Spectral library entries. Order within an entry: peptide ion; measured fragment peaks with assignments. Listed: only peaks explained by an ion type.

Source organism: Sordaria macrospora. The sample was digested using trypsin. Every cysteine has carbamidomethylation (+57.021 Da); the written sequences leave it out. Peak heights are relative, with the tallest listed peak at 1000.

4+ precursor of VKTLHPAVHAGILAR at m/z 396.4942
141.102  70 (int. PA-CO);
169.097  236 (int. PA);
175.119  267 (y1);
187.144  201 (int. TL-CO);
209.103  72 (int. HA);
215.139  75 (int. TL);
228.170  51 (b2);
229.128  63 (y2-NH3);
237.134  57 (int. VH);
242.150  42 (int. AGI);
246.156  117 (y2);
251.150  109 (int. LH);
268.165  86 (int. PAV);
308.171  45 (int. AVH);
334.187  67 (int. TLH-H2O);
335.539  40 (y10+++);
342.213  46 (y3-NH3);
352.197  227 (int. TLH);
359.240  413 (y3);
369.225  298 (y7++);
381.224  64 (y11+++);
405.224  122 (int. HPAV);
418.757  76 (y8++);
472.325  144 (y4);
476.260  70 (int. PAVHA);
480.292  159 (int. KTLH);
492.289  41 (b9++);
529.346  955 (y5);
551.365  42 (a5);
571.330  69 (y11++);
579.361  78 (b5);
600.381  854 (y6);
619.355  92 (y12-NH3++);
737.441  376 (y7);
747.449  107 (b7);
836.509  133 (y8);
846.515  50 (b8);
907.538  248 (y9);
1004.604  1000 (y10);
1355.790  63 (y13);
1483.878  141 (y14)
Assignment confidence: high

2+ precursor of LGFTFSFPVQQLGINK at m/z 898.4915
129.102  34 (y1-H2O);
147.113  20 (y1);
171.112  39 (b2);
205.097  27 (int. GF);
221.128  67 (int. FT-CO);
231.112  45 (int. FT-H2O);
235.107  22 (int. FS);
244.128  21 (y2-NH3);
249.123  82 (int. FT);
261.156  117 (y2);
288.134  80 (int. GFT-H2O);
306.144  66 (int. GFT);
318.180  54 (b3);
325.186  57 (int. PVQ);
401.218  101 (b4-H2O);
419.227  64 (b4);
431.261  151 (y4);
544.344  116 (y5);
548.287  34 (b5-H2O);
566.326  81 (int. PVQQL);
623.350  51 (int. PVQQLG);
635.317  75 (b6-H2O);
655.377  40 (y6-NH3);
672.405  64 (y6);
783.437  58 (y7-NH3);
800.464  70 (y7);
979.559  60 (y9-NH3);
996.583  1000 (y9);
1143.649  274 (y10);
1230.689  391 (y11);
1377.747  164 (y12);
1478.789  53 (y13)
Assignment confidence: high